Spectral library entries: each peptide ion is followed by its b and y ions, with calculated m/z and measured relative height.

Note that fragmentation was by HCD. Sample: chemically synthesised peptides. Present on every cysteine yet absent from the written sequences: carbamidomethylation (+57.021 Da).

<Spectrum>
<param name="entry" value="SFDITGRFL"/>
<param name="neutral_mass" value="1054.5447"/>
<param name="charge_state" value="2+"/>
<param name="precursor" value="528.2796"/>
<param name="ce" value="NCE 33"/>
<mz_array>132.102 235.108 279.170 350.135 353.716 435.271 492.293 564.266 593.341 706.425 821.452 924.457 968.520</mz_array>
<intensity_array>5 20 3 37 1 1 24 1 73 41 100 1 1</intensity_array>
<label>"y1" "b2" "y2" "b3" "y6++" "y3" "y4" "b5" "y5" "y6" "y7" "b8" "y8"</label>
</Spectrum>

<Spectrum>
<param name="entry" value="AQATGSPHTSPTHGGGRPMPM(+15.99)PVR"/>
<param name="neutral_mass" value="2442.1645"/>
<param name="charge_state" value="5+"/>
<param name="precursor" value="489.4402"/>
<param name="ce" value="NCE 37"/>
<mz_array>175.119 200.103 271.140 308.168 371.240 436.553 502.587 531.598 557.286 565.280 585.797 610.967 615.328 637.300 643.317 654.327 704.850 753.377 796.893 843.422 847.417 915.946</mz_array>
<intensity_array>49 72 8 5 20 34 22 13 15 8 100 18 16 9 13 26 8 22 23 11 33 5</intensity_array>
<label>"y1" "b2" "b3" "y5++" "y3" "y12+++" "y14+++" "y15+++" "y10++" "y16+++" "y11++" "y17+++" "y5" "b13++" "y18+++" "y12++" "y13++" "y14++" "y15++" "y7" "y16++" "y17++"</label>
</Spectrum>

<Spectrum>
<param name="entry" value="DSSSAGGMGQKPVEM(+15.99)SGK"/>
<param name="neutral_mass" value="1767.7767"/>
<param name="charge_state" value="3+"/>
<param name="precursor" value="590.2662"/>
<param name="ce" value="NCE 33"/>
<mz_array>147.113 203.066 204.134 291.166 382.186 438.202 538.774 567.244 632.805 661.316 696.834 740.350 763.365 783.866 891.460 1076.541</mz_array>
<intensity_array>18 37 9 10 7 10 15 11 30 100 81 52 66 54 11 8</intensity_array>
<label>"y1" "b2" "y2" "y3" "y7++" "y4" "y10++" "y5" "y12++" "y13++" "y14++" "y15++" "y7" "y16++" "y8" "y10"</label>
</Spectrum>

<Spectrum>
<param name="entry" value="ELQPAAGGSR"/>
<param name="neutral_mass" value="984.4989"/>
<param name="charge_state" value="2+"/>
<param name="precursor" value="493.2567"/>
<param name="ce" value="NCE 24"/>
<mz_array>175.119 243.134 259.638 308.164 371.193 372.193 376.194 447.231 518.268 615.321 743.379</mz_array>
<intensity_array>1 5 1 18 13 9 13 8 4 100 9</intensity_array>
<label>"y1" "b2" "y6++" "y7++" "b3" "y8++" "y4" "y5" "y6" "y7" "y8"</label>
</Spectrum>

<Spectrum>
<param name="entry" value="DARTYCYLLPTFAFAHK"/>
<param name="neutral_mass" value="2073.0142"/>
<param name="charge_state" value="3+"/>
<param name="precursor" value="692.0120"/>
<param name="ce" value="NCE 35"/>
<mz_array>147.113 187.071 284.172 304.145 343.172 355.209 360.695 384.161 459.745 465.692 502.277 516.287 522.234 573.314 578.776 607.283 720.383 767.314 821.430 918.483 930.377 1031.567 1043.462 1144.651 1156.546</mz_array>
<intensity_array>16 3 50 2 4 29 1 37 70 25 21 5 6 20 1 13 29 46 23 100 72 10 62 1 15</intensity_array>
<label>"y1" "b2" "y2" "b5++" "b3" "y3" "y6++" "b6++" "y8++" "b7++" "y4" "y9++" "b8++" "y5" "b9++" "b5" "y6" "b6" "y7" "y8" "b7" "y9" "b8" "y10" "b9"</label>
</Spectrum>

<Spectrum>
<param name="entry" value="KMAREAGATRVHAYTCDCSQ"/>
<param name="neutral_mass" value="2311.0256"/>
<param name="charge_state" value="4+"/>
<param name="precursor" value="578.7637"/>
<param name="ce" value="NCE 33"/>
<mz_array>147.076 234.108 394.139 436.903 460.582 514.937 536.788 548.619 586.322 601.963 616.324 640.305 654.851 684.971 690.370 693.649 771.902 822.425 959.954</mz_array>
<intensity_array>100 47 4 4 16 16 5 20 4 10 2 81 25 6 31 5 31 18 27</intensity_array>
<label>"y1" "y2" "y3" "b12+++" "b13+++" "b14+++" "b10++" "b15+++" "b11++" "b16+++" "b5" "b17+++" "b12++" "y18+++" "b13++" "b18+++" "b14++" "b15++" "b17++"</label>
</Spectrum>

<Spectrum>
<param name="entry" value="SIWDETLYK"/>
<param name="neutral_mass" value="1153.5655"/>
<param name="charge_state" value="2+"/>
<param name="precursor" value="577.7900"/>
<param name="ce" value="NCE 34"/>
<mz_array>147.113 201.123 310.176 423.260 524.308 653.350 768.377 954.457</mz_array>
<intensity_array>24 48 27 15 14 23 36 100</intensity_array>
<label>"y1" "b2" "y2" "y3" "y4" "y5" "y6" "y7"</label>
</Spectrum>

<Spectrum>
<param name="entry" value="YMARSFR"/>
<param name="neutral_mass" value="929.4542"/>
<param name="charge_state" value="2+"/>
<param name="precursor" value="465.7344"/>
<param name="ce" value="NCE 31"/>
<mz_array>175.119 283.164 295.111 318.682 322.187 384.203 409.219 522.249 609.281 636.358 756.350 767.398</mz_array>
<intensity_array>100 5 25 19 4 18 36 10 11 16 23 5</intensity_array>
<label>"y1" "y4++" "b2" "y5++" "y2" "y6++" "y3" "b4" "b5" "y5" "b6" "y6"</label>
</Spectrum>

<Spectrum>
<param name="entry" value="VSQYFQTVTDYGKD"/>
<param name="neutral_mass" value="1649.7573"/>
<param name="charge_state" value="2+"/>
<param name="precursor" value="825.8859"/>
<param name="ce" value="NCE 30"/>
<mz_array>187.108 262.140 315.166 319.161 478.230 482.225 597.251 698.299 797.368 898.415 1026.474 1173.542 1336.606</mz_array>
<intensity_array>20 12 29 41 17 50 30 62 100 52 37 63 48</intensity_array>
<label>"b2" "y2" "b3" "y3" "b4" "y4" "y5" "y6" "y7" "y8" "y9" "y10" "y11"</label>
</Spectrum>

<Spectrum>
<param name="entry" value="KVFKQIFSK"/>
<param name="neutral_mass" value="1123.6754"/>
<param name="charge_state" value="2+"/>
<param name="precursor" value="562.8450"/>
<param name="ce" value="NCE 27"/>
<mz_array>147.113 228.171 234.145 375.239 381.213 449.263 489.792 494.297 498.797 503.334 622.356 631.393 744.477 750.451 891.545 897.519 978.577 996.588</mz_array>
<intensity_array>15 12 25 9 16 13 2 6 21 7 15 3 10 17 22 100 15 53</intensity_array>
<label>"y1" "b2" "y2" "b3" "y3" "y7++" "b8++" "y4" "y8++" "b4" "y5" "b5" "b6" "y6" "b7" "y7" "b8" "y8"</label>
</Spectrum>

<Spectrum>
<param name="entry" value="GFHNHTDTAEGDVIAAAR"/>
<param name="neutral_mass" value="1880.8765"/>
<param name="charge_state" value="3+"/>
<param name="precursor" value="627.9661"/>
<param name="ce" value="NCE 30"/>
<mz_array>175.119 205.097 246.156 251.161 300.695 317.193 342.156 347.656 388.230 405.170 451.241 455.694 456.199 491.212 501.314 555.734 584.244 593.258 600.383 641.758 691.292 694.306 715.410 770.871 772.431 809.333 839.401 901.474 910.380 972.511 981.417 1073.559 1110.460 1167.481 1188.585 1282.508 1381.577</mz_array>
<intensity_array>15 2 4 5 1 22 7 6 89 24 1 38 18 30 100 26 10 8 34 64 13 4 22 2 71 7 3 31 8 10 8 4 4 2 2 11 3</intensity_array>
<label>"y1" "b2" "y2" "y5++" "y6++" "y3" "b3" "b6++" "y4" "b7++" "y9++" "b8++" "b4" "b9++" "y5" "b10++" "b11++" "b5" "y6" "b12++" "b13++" "b6" "y7" "y15++" "y8" "b7" "y16++" "y9" "b8" "y10" "b9" "y11" "b10" "b11" "y12" "b12" "b13"</label>
</Spectrum>

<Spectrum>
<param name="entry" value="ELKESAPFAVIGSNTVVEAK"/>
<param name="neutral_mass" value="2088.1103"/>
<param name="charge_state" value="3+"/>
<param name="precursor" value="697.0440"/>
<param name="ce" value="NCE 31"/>
<mz_array>147.113 218.150 243.134 347.193 371.229 378.200 446.261 451.735 487.253 500.271 509.282 536.787 545.329 587.304 621.840 646.377 658.341 760.420 847.452 902.462 904.473 973.499 1017.557 1072.567 1116.626 1187.663</mz_array>
<intensity_array>12 13 5 12 2 18 19 14 28 7 9 5 7 2 1 8 15 9 24 10 100 38 38 21 8 3</intensity_array>
<label>"y1" "y2" "b2" "y3" "b3" "b7++" "y4" "b8++" "b9++" "b4" "y10++" "b10++" "y5" "b5" "b12++" "y6" "b6" "y7" "y8" "b8" "y9" "b9" "y10" "b10" "y11" "y12"</label>
</Spectrum>

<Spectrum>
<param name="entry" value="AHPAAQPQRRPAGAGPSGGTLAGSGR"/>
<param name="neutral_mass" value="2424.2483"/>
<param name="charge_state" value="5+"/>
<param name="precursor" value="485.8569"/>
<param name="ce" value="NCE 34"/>
<mz_array>175.119 209.103 224.119 232.140 280.661 319.172 376.194 377.193 447.231 448.230 480.249 489.596 490.259 550.957 560.315 569.964 588.972 608.307 617.330 622.654 660.349 876.964 882.954 925.491 933.478</mz_array>
<intensity_array>8 83 3 3 3 8 77 13 100 21 4 15 5 8 11 10 26 11 12 18 2 1 7 2 4</intensity_array>
<label>"y1" "b2" "y5++" "y2" "y6++" "y3" "y4" "b4" "y5" "b5" "y11++" "b15+++" "y17+++" "b17+++" "y6" "b18+++" "b19+++" "y15++" "y20+++" "b20+++" "b21+++" "y19++" "b19++" "y20++" "b20++"</label>
</Spectrum>